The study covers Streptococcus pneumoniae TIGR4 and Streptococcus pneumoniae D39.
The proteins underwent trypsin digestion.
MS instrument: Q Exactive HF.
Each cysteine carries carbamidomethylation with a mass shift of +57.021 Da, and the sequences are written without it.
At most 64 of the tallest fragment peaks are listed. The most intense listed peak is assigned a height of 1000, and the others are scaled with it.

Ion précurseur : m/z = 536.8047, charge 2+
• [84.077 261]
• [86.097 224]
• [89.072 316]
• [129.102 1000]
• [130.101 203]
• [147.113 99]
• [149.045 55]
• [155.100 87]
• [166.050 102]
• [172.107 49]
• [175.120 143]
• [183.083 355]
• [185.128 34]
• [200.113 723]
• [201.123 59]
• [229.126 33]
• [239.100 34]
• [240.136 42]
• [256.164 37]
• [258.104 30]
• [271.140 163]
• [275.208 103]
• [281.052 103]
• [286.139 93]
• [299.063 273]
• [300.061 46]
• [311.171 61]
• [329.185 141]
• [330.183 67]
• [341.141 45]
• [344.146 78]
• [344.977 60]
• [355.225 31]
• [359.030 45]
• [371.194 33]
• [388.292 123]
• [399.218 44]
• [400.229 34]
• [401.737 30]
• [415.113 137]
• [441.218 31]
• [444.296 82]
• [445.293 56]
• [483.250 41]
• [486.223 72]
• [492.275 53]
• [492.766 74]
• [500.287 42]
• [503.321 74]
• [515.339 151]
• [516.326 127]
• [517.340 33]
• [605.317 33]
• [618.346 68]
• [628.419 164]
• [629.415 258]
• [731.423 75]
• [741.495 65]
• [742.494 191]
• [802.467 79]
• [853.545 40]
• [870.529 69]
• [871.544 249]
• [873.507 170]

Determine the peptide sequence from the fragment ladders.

The precursor at m/z 536.8047, charge 2+, has a neutral mass of 1071.595 Da.

y ladder (C-terminus first), start = water + proton (19.018):
y1 147.113: +128.095 = K
y2 275.208: +128.095 = K
y3 388.292: +113.084 = L/I
y4 503.321: +115.029 = D
y5 618.346: +115.025 = D
y6 731.423: +113.077 = L/I
y7 802.467: +71.044 = A
y8 873.507: +71.040 = A
Gap between the last y ion and the whole peptide (MH+): 199.10 = possibly A + Q

From these steps alone: {199.10}AALDDLKK. L stands for leucine or isoleucine, which have the same mass.

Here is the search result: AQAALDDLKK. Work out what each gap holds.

199.10 = AQ (calculated 199.096)
Whole peptide: calculated 1071.592 Da, measured 1071.595.

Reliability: 0.99
Assigned peaks: 86.097 immonium L/I, 129.102 y(1)-H2O, 147.113 y(1), 172.107 a(2), 271.140 b(3), 275.208 y(2), 388.292 y(3), 401.737 y(7)^2+, 492.275 y(9)-H2O^2+, 503.321 y(4), 618.346 y(5), 731.423 y(6), 802.467 y(7), 873.507 y(8)